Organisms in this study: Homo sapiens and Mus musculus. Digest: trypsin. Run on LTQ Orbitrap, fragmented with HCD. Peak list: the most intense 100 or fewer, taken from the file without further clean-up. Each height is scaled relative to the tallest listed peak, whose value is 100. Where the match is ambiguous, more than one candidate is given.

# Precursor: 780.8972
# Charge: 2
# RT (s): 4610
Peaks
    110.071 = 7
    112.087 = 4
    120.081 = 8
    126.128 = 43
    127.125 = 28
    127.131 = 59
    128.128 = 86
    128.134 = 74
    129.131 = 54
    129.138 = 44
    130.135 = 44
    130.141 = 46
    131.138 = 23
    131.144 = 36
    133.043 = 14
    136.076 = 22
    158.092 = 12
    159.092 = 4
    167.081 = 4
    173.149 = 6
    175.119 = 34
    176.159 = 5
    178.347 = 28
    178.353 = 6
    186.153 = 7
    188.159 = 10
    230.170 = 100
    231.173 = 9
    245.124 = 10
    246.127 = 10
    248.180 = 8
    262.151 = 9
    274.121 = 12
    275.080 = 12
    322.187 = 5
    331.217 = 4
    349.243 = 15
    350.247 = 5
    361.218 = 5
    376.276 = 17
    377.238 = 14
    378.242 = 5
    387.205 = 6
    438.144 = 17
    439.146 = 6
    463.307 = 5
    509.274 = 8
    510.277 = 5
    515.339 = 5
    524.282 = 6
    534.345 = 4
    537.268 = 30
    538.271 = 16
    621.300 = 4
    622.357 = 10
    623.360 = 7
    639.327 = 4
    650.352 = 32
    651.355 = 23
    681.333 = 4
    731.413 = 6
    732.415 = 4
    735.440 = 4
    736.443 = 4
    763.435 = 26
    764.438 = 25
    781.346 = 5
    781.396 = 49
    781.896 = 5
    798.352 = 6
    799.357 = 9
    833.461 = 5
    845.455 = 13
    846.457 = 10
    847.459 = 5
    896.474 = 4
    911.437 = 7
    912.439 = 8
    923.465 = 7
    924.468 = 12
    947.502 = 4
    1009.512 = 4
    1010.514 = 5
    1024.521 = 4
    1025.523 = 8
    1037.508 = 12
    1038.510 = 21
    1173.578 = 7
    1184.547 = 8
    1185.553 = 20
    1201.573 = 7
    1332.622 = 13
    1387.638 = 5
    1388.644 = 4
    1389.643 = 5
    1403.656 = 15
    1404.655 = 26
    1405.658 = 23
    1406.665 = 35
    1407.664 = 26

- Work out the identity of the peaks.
  112.087,Imm-R-NH3
120.081,Imm-F
126.128,reporter
127.125,reporter
127.131,reporter
128.128,reporter
128.134,reporter
129.131,reporter
129.138,reporter
130.135,reporter
130.141,reporter
131.138,reporter
131.144,reporter
133.043,Imm-C(cam)
136.076,Imm-Y
158.092,y1-NH3
175.119,y1
230.170,intact tag
231.173,intact tag isotope
245.124,y2-NH3
262.151,y2
349.243,a1
350.247,a1 isotope
361.218,y3
377.238,b1
378.242,b1 isotope
387.205,internal-C[Carbamidomethyl]LI
438.144,internal-C[Carbamidomethyl]NY
439.146,internal-C[Carbamidomethyl]NY isotope
509.274,a2
510.277,a2 isotope
524.282,y4
537.268,b2
538.271,b2 isotope
621.300,y5-NH3
622.357,a3
623.360,a3 isotope
650.352,b3
651.355,b3 isotope
735.440,a4
736.443,a4 isotope
763.435,b4
764.438,b4 isotope
798.352,y6
911.437,y7
923.465,b5
1009.512,a6
1024.521,y8
1037.508,b6
1184.547,y9

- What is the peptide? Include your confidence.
  [TMT6plex]-FC[Carbamidomethyl]LIC[Carbamidomethyl]NYVSR
Estimated probability: 0.99